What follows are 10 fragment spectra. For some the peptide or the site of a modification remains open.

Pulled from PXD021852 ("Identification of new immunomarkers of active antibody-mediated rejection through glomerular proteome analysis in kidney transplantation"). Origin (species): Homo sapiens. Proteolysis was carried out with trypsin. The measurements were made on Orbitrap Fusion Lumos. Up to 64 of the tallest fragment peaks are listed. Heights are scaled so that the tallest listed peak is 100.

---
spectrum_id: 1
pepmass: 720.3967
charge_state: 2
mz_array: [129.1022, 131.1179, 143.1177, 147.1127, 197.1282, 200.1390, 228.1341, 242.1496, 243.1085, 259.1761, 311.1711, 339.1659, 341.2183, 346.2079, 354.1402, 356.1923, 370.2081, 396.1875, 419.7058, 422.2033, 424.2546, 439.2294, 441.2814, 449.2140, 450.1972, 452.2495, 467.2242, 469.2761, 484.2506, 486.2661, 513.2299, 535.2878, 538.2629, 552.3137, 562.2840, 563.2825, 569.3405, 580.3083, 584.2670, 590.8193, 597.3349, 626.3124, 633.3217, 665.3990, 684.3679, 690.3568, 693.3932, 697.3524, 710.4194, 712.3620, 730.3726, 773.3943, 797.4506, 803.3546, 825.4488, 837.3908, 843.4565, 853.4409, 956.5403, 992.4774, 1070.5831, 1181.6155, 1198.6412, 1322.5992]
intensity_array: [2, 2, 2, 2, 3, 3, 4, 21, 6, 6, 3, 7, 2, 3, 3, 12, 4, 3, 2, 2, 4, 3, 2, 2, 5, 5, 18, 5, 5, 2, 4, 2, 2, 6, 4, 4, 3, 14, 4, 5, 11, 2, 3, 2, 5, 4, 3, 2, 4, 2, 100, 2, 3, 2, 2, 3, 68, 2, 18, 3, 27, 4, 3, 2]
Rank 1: GALQNIIPAS(fo)TGAAK [low, 55%]; GALQNIIPAST(fo)GAAK [very low, 30%]
Too few site-determining ions to place the modification firmly.
Neutral mass: 1438.779 Da
Labelled peaks (best match): 147.1127 (y1), 346.2079 (y4), 562.2840 (y6), 633.3217 (y7), 730.3726 (y8), 843.4565 (y9), 956.5403 (y10), 1070.5831 (y11), 1198.6412 (y12), 242.1496 (b3), 370.2081 (b4), 484.2506 (b5), 597.3349 (b6), 710.4194 (b7), 129.1022 (y1-H2O), 200.1390 (y2-H2O), 712.3620 (y8-H2O), 825.4488 (y9-H2O), 1181.6155 (y12-NH3), 590.8193 (y12-H2O++), 467.2242 (b5-NH3), 580.3083 (b6-NH3), 693.3932 (b7-NH3), 569.3405 (a6), 228.1341 (internal NI), 243.1085 (internal QN), 341.2183 (internal NII), 356.1923 (internal LQN), 469.2761 (internal LQNI), 513.2299 (internal PAS(fo)TGA)

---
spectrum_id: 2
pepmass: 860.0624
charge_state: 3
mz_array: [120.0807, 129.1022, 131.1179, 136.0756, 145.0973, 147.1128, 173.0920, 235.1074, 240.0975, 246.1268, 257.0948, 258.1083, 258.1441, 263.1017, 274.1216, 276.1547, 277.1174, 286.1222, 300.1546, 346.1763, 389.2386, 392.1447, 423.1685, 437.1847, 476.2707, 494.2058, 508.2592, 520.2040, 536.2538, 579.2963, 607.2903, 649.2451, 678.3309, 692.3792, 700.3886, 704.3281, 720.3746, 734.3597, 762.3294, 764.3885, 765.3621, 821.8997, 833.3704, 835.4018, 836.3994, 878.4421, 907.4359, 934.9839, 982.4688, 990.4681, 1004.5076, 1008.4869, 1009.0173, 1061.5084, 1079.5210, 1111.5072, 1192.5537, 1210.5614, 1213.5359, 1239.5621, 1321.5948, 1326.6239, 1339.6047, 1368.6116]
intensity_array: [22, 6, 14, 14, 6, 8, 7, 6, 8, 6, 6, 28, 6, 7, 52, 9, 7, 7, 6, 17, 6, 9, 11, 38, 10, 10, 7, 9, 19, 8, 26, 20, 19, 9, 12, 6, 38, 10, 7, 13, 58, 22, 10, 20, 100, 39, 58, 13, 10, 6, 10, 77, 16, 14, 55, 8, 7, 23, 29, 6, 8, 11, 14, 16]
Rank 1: LC(cam)YVALDFEQEMATAASS(fo)SSLEK [low, 45%]; LC(cam)YVALDFEQEMATAASSS(fo)SLEK [low, 45%]
Too few site-determining ions to place the modification firmly.
Neutral mass: 2577.165 Da
Labelled peaks (best match): 147.1128 (y1), 276.1547 (y2), 389.2386 (y3), 476.2707 (y4), 678.3309 (y6), 765.3621 (y7), 836.3994 (y8), 907.4359 (y9), 1008.4869 (y10), 1079.5210 (y11), 1210.5614 (y12), 1339.6047 (y13), 274.1216 (b2), 437.1847 (b3), 536.2538 (b4), 607.2903 (b5), 720.3746 (b6), 835.4018 (b7), 982.4688 (b8), 1111.5072 (b9), 1239.5621 (b10), 1368.6116 (b11), 129.1022 (y1-H2O), 258.1441 (y2-H2O), 990.4681 (y10-H2O), 1061.5084 (y11-H2O), 1192.5537 (y12-H2O), 1321.5948 (y13-H2O), 246.1268 (a2), 508.2592 (a4), 579.2963 (a5), 692.3792 (a6), 145.0973 (internal AT-CO), 173.0920 (internal AT), 235.1074 (internal DF-CO), 240.0975 (internal EQ-H2O), 258.1083 (internal EQ), 263.1017 (internal DF), 277.1174 (internal FE), 300.1546 (internal ALD), 392.1447 (internal DFE), 423.1685 (internal C(cam)YV), 494.2058 (internal C(cam)YVA), 520.2040 (internal DFEQ), 120.0807 (imm F), 136.0756 (imm Y)

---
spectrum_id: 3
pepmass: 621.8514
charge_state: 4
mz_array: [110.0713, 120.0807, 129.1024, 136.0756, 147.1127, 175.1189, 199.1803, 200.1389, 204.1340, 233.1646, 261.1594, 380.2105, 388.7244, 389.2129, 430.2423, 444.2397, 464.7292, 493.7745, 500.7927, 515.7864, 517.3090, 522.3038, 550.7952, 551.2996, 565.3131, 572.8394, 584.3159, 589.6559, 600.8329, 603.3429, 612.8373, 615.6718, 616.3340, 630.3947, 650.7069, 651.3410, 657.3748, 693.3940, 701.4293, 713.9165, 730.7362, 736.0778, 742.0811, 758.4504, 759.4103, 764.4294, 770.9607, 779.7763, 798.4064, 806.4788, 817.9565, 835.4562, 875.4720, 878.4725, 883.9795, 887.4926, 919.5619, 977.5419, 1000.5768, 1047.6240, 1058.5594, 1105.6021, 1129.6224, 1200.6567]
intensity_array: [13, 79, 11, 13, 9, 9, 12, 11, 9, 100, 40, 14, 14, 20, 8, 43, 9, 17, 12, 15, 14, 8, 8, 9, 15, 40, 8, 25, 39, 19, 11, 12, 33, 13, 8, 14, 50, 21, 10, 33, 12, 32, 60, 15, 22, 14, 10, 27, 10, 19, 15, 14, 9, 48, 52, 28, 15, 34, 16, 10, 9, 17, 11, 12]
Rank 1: FLEQQNK(cam)ILLAELEQLKGQGK [low, 60%]; FLE(cam)QQNKILLAELEQLKGQGK [very low, 10%]
Too few site-determining ions to place the modification firmly.
Neutral mass: 2483.376 Da
Labelled peaks (best match): 147.1127 (y1), 204.1340 (y2), 389.2129 (y4), 517.3090 (y5), 630.3947 (y6), 758.4504 (y7), 887.4926 (y8), 1000.5768 (y9), 500.7927 (y9++), 1129.6224 (y10), 565.3131 (y10++), 1200.6567 (y11), 600.8329 (y11++), 657.3748 (y12++), 713.9165 (y13++), 742.0811 (y19+++), 779.7763 (y20+++), 261.1594 (b2), 1058.5594 (b8), 129.1024 (y1-H2O), 464.7292 (b7-NH3++), 233.1646 (a2), 120.0807 (imm F)

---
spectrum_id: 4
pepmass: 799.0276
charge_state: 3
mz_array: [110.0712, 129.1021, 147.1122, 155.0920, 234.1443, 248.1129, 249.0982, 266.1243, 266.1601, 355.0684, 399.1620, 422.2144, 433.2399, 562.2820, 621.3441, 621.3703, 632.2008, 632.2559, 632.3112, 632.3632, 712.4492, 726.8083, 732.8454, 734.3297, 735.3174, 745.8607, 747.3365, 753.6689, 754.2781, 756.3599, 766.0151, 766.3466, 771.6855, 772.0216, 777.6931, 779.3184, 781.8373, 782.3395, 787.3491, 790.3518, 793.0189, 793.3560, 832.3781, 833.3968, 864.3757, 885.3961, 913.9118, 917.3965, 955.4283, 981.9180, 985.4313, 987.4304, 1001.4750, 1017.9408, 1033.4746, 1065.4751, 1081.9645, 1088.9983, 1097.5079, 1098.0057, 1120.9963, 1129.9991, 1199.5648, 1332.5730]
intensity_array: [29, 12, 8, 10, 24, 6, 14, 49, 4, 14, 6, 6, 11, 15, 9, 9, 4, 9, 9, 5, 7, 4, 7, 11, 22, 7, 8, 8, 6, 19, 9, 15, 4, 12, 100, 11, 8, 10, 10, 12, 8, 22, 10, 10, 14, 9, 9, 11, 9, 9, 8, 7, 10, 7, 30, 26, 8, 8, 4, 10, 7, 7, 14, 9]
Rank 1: HQGVM(ox)VGMGQKDS(fo)YVGDEAQSK [very low, 35%]
Neutral mass: 2394.061 Da
Labelled peaks: 147.1122 (y1), 234.1443 (y2), 433.2399 (y4), 562.2820 (y5), 734.3297 (y7), 833.3968 (y8), 864.3757 (y16++), 913.9118 (y17++), 987.4304 (y18++), 1065.4751 (y20++), 266.1243 (b2), 422.2144 (b4), 781.8373 (b14++), 917.3965 (b17++), 981.9180 (b18++), 129.1021 (y1-H2O), 955.4283 (y18-CH4SO++), 1033.4746 (y20-CH4SO++), 1120.9963 (y21-NH3++), 248.1129 (b2-H2O), 249.0982 (b2-NH3), 777.6931 (p-CH4SO+++), 793.0189 (p-H2O+++), 793.3560 (p-NH3+++), 110.0712 (imm H), 782.3395 (b14++ iso1)

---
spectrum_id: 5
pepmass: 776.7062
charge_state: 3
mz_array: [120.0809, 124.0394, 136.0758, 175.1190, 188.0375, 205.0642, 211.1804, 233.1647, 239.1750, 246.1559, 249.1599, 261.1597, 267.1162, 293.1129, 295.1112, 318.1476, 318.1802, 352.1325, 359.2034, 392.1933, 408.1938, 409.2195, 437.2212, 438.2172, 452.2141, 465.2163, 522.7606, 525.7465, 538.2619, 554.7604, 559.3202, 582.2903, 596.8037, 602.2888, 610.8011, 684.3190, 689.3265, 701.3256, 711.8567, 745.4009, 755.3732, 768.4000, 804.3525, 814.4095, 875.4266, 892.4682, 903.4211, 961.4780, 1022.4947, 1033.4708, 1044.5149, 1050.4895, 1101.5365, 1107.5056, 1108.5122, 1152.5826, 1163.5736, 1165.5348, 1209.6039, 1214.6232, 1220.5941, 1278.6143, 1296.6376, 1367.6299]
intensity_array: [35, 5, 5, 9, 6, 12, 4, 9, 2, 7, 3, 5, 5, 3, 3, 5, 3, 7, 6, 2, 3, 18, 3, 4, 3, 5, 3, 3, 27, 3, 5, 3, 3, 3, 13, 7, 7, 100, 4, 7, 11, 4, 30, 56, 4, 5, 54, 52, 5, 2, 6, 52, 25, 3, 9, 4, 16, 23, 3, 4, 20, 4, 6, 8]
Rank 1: NYAEAK(fo)DVFLGMFLYEYAR [very low, 20%]; (fo)-NYAEAKDVFLGMFLYEYAR [very low, 20%]
Too few site-determining ions to place the modification firmly.
Neutral mass: 2327.097 Da
Labelled peaks (best match): 175.1190 (y1), 246.1559 (y2), 409.2195 (y3), 538.2619 (y4), 701.3256 (y5), 814.4095 (y6), 961.4780 (y7), 1367.6299 (b12), 684.3190 (b12++), 392.1933 (y3-NH3), 1033.4708 (b17-NH3++), 233.1647 (internal FL-CO), 261.1597 (internal FL), 293.1129 (internal YE), 318.1802 (internal FLG), 120.0809 (imm F), 136.0758 (imm Y)

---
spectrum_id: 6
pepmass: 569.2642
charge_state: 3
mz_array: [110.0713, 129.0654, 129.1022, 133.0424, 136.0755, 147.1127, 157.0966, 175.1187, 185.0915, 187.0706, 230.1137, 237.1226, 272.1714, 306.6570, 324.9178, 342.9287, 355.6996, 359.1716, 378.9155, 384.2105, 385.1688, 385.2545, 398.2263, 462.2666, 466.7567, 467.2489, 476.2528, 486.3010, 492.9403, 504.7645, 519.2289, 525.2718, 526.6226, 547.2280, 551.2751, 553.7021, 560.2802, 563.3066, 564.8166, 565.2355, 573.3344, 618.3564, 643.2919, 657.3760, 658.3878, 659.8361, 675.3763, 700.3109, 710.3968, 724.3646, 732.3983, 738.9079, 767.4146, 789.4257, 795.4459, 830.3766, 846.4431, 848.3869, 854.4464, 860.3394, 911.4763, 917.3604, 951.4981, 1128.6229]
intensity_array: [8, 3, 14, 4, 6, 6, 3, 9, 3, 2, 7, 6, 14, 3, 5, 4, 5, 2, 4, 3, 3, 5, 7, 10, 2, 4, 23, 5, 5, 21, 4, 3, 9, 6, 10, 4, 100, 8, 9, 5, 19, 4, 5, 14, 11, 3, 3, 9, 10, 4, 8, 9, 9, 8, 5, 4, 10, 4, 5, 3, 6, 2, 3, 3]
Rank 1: RSGGGGGGGGC(cam)GGGGGVSSLR [fairly high, 90%]
Mods: carbamidomethylation on C11
Share of listed intensity explained: 15%
Neutral mass: 1704.771 Da
Labelled peaks: 175.1187 (y1), 462.2666 (y4), 618.3564 (y6), 675.3763 (y7), 732.3983 (y8), 789.4257 (y9), 846.4431 (y10), 643.2919 (b9), 700.3109 (b10), 860.3394 (b11), 917.3604 (b12), 133.0424 (imm C(cam))

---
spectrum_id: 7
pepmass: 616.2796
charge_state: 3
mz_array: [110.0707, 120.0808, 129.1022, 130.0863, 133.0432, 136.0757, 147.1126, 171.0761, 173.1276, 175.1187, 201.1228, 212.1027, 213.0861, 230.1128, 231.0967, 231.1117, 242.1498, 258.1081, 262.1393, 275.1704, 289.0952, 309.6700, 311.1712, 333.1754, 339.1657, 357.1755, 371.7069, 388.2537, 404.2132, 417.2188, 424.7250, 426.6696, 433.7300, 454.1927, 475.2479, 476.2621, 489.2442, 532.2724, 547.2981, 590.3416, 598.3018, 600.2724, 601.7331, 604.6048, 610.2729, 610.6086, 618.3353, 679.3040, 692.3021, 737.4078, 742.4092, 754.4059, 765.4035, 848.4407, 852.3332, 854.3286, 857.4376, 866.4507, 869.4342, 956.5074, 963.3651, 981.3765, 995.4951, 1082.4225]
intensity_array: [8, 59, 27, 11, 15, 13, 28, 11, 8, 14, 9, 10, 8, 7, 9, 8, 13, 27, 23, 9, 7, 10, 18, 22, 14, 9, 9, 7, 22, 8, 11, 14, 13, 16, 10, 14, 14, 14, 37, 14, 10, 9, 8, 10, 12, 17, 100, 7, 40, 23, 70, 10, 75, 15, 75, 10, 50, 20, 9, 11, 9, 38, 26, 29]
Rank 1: RYK(fo)AAFTEC(cam)C(cam)QAADK [fairly high, 90%]
Mods: formylation on K3, carbamidomethylation on C9 and carbamidomethylation on C10
Share of listed intensity explained: 69%
Neutral mass: 1845.817 Da
Labelled peaks: 147.1126 (y1), 262.1393 (y2), 333.1754 (y3), 404.2132 (y4), 532.2724 (y5), 692.3021 (y6), 852.3332 (y7), 426.6696 (y7++), 981.3765 (y8), 1082.4225 (y9), 476.2621 (b3), 547.2981 (b4), 618.3353 (b5), 309.6700 (b5++), 765.4035 (b6), 866.4507 (b7), 433.7300 (b7++), 995.4951 (b8), 129.1022 (y1-H2O), 130.0863 (y1-NH3), 963.3651 (y8-H2O), 848.4407 (b7-H2O), 424.7250 (b7-H2O++), 489.2442 (b8-H2O++), 590.3416 (a5), 737.4078 (a6), 610.2729 (p-H2O+++), 610.6086 (p-NH3+++), 213.0861 (internal TE-H2O), 231.0967 (internal TE), 258.1081 (internal AAD), 289.0952 (internal C(cam)Q), 120.0808 (imm F), 133.0432 (imm C(cam)), 136.0757 (imm Y)

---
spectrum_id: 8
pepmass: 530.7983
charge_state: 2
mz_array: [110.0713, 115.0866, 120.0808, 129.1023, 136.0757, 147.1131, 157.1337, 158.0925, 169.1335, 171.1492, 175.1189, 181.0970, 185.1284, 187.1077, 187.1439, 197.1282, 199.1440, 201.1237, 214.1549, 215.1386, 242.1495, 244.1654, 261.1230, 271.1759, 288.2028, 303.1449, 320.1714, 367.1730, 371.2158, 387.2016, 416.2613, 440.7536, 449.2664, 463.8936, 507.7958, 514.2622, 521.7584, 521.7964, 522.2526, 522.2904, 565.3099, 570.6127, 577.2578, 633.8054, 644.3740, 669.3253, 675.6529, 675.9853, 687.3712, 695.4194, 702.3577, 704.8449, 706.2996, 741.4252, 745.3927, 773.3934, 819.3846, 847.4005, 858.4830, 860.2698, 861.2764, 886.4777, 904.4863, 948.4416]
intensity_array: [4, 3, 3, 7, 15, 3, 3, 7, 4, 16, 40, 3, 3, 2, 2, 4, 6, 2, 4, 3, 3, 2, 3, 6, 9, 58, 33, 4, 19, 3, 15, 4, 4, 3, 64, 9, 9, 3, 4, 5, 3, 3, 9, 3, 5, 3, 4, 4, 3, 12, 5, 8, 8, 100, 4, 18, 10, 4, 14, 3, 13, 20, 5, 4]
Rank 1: YRPGT(fo)VALR [fairly high, 85%]
Mods: formylation on T5
Share of listed intensity explained: 57%
Neutral mass: 1059.582 Da
Labelled peaks: 175.1189 (y1), 288.2028 (y2), 644.3740 (y6), 741.4252 (y7), 371.2158 (y7++), 449.2664 (y8++), 320.1714 (b2), 702.3577 (b6), 773.3934 (b7), 387.2016 (b7++), 886.4777 (b8), 158.0925 (y1-NH3), 271.1759 (y2-NH3), 440.7536 (y8-NH3++), 303.1449 (b2-NH3), 858.4830 (a8), 521.7964 (p-H2O++), 522.2904 (p-NH3++), 157.1337 (internal AL-CO), 185.1284 (internal AL), 136.0757 (imm Y)

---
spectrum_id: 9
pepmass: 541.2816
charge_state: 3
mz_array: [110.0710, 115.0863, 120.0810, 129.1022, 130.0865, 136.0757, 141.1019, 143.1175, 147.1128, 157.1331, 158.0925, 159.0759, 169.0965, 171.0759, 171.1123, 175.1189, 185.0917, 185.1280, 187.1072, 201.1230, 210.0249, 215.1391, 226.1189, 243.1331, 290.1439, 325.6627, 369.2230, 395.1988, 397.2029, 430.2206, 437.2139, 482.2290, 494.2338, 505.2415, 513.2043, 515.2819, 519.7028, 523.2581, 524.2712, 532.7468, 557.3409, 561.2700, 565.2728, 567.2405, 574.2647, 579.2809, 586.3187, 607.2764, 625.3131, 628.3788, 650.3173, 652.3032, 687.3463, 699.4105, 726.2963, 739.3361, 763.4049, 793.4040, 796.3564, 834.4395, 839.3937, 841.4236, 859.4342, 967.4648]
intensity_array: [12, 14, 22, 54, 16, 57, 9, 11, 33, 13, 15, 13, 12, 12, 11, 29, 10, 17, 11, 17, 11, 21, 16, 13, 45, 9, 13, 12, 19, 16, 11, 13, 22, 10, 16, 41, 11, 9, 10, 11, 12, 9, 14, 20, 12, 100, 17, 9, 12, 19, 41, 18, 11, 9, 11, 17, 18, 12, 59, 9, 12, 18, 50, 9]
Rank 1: MQK(cam)EITALAPSTM(ox)K [low, 40%]; (cam)-MQKEITALAPSTM(ox)K [very low, 20%]; M(cam)QKEITALAPSTM(ox)K [very low, 5%]; MQKE(cam)ITALAPSTM(ox)K [very low, 5%]
Too few site-determining ions to place the modification firmly.
Neutral mass: 1620.823 Da
Labelled peaks (best match): 147.1128 (y1), 395.1988 (y3), 482.2290 (y4), 579.2809 (y5), 290.1439 (y5++), 650.3173 (y6), 325.6627 (y6++), 763.4049 (y7), 834.4395 (y8), 574.2647 (b4), 687.3463 (b5), 859.4342 (b7), 430.2206 (b7++), 129.1022 (y1-H2O), 130.0865 (y1-NH3), 515.2819 (y5-CH4SO), 561.2700 (y5-H2O), 586.3187 (y6-CH4SO), 841.4236 (b7-H2O)

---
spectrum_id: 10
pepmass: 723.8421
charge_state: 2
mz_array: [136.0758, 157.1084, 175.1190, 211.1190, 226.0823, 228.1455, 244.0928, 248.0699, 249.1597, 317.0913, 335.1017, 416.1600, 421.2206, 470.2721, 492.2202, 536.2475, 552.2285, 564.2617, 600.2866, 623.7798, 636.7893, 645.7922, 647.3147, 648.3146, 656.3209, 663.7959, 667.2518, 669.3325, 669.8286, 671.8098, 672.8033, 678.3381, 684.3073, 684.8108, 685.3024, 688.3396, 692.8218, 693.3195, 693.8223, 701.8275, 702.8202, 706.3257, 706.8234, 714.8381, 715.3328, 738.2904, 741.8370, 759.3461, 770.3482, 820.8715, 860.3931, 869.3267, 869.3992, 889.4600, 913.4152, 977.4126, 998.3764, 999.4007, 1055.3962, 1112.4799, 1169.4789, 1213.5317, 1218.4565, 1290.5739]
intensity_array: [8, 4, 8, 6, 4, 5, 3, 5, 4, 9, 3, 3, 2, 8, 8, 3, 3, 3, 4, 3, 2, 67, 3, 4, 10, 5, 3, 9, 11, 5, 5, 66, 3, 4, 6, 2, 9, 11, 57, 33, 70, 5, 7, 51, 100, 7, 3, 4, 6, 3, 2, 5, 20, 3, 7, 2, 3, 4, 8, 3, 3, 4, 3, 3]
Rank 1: no peptide assigned
Neutral mass: 1445.670 Da